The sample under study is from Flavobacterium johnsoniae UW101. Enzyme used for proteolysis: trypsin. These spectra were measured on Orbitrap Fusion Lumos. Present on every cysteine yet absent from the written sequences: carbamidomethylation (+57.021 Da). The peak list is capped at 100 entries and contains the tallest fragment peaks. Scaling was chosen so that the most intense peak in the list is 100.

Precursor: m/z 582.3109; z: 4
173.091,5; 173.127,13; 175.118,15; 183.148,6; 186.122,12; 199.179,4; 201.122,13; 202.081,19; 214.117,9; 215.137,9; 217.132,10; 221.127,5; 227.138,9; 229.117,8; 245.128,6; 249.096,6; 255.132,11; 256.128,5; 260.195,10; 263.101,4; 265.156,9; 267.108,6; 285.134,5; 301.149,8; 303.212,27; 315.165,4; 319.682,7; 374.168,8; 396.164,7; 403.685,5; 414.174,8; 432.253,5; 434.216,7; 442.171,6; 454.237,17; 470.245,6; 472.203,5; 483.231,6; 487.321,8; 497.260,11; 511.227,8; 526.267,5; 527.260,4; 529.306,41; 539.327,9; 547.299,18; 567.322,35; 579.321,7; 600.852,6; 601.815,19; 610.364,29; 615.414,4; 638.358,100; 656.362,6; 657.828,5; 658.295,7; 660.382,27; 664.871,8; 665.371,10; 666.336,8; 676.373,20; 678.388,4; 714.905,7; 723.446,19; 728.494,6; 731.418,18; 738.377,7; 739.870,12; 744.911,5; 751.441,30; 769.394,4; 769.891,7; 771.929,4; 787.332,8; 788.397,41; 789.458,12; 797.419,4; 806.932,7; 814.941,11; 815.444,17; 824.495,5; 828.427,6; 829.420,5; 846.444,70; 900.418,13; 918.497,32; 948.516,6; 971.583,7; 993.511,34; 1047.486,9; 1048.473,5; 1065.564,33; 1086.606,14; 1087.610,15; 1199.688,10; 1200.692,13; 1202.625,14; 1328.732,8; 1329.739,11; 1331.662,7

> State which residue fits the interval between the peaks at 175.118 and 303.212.
The observed gap, 128.094, agrees with the residue mass of lysine (K), 128.095.

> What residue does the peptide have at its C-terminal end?
Arginine [R].

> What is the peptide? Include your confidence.
RPEALALPFEHFELFPEKR (99%)

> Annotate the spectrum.
175.118 = y1+ | 265.156 = y4++ | 303.212 = y2+ | 319.682 = b6++ | 374.168 = internal-PFE | 396.164 = internal-FEH-H2O | 414.174 = internal-FEH | 432.253 = y3+ | 454.237 = b4+ | 470.245 = b12+++ | 511.227 = internal-PFEH | 527.260 = internal-HFEL | 529.306 = y4+ | 539.327 = a5+ | 567.322 = b5+ | 601.815 = y9++ | 610.364 = a6+ | 638.358 = b6+ | 657.828 = y10-NH3++ | 658.295 = internal-PFEHF | 666.336 = y10++ | 676.373 = y5+ | 723.446 = a7+ | 739.870 = y11++ | 751.441 = b7+ | 769.394 = b13++ | 769.891 = b13++ 13C | 787.332 = internal-PFEHFE | 788.397 = y12++ | 789.458 = y6+ | 918.497 = y7+ | 1065.564 = y8+ | 1202.625 = y9+ | 1331.662 = y10+

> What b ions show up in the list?
b4, b5, b6, b7, b12 and b13.